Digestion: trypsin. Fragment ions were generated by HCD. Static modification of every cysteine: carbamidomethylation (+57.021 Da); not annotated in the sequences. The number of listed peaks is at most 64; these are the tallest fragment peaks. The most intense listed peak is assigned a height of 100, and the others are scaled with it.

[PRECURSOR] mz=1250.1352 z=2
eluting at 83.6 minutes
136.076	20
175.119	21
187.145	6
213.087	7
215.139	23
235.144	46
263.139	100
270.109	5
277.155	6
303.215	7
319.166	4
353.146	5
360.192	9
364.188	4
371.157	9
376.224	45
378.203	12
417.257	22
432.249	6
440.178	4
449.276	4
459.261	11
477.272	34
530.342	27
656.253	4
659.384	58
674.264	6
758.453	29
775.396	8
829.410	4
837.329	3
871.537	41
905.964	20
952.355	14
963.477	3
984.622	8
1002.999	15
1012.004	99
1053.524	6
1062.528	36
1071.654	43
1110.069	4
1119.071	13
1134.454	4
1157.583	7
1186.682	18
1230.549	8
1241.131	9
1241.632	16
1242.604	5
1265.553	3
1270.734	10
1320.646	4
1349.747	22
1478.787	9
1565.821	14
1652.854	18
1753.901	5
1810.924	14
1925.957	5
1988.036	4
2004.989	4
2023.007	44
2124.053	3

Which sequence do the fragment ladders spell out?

The uncharged mass of the precursor at m/z 1250.1352 (2+) is 2498.256 Da.

y-ion ladder, read starting at the C-terminus, from H2O plus a proton (19.018):
y1 175.119: +156.101 = R
y2 303.215: +128.096 = K
y3 417.257: +114.042 = N
y4 530.342: +113.085 = L/I
y5 659.384: +129.042 = E
y6 758.453: +99.069 = V
y7 871.537: +113.084 = L/I
y8 984.622: +113.085 = L/I
y9 1071.654: +87.032 = S
y10 1186.682: +115.028 = D
y11 1349.747: +163.065 = Y
y12 1478.787: +129.040 = E
y13 1565.821: +87.034 = S
y14 1652.854: +87.033 = S
y15 1753.901: +101.047 = T
y16 1810.924: +57.023 = G
y17 1925.957: +115.033 = D
y18 2023.007: +97.050 = P
y19 2124.053: +101.046 = T
From the end of the y ladder to the whole peptide (MH+): 375.21 = a gap that this step does not resolve

b ladder (N-terminus first), start = proton (1.007):
b2 263.139: +262.132 = possibly V + Y (order not shown)
b3 376.224: +113.085 = L/I
b4 477.272: +101.048 = T

Combined: [gap 262.132]LTPDGTSSEYDSLLVELNKR. These steps give only the mass of each gap. Leu and Ile weigh the same, so both are written L.

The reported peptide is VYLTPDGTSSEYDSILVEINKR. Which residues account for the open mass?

262.132 = VY (calculated 262.132)
The peptide's calculated mass is 2498.254 Da.

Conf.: 0.99
Peak identities: y1 at 175.119 | y2 at 303.215 | y3 at 417.257 | y4 at 530.342 | y5 at 659.384 | y6 at 758.453 | y7 at 871.537 | y8 at 984.622 | y9 at 1071.654 | y10 at 1186.682 | y11 at 1349.747 | y12 at 1478.787 | y13 at 1565.821 | y14 at 1652.854 | y15 at 1753.901 | y16 at 1810.924 | y16²⁺ at 905.964 | y17 at 1925.957 | y17²⁺ at 963.477 | y18 at 2023.007 | y18²⁺ at 1012.004 | y19 at 2124.053 | y19²⁺ at 1062.528 | y20²⁺ at 1119.071 | b2 at 263.139 | b3 at 376.224 | b4 at 477.272 | y18-H2O at 2004.989 | y18-H2O²⁺ at 1002.999 | y19-H2O²⁺ at 1053.524 | y20-H2O²⁺ at 1110.069 | b4-H2O at 459.261 | b8-H2O at 829.410 | a2 at 235.144 | a4 at 449.276 | parent-H2O²⁺ at 1241.131 | parent-NH3²⁺ at 1241.632 | internal LT-CO at 187.145 | internal PD at 213.087 | internal LT at 215.139 | internal PDG at 270.109 | internal YL at 277.155 | internal YLT-H2O at 360.192 | internal TPDG at 371.157 | internal YLT at 378.203 | Y immonium at 136.076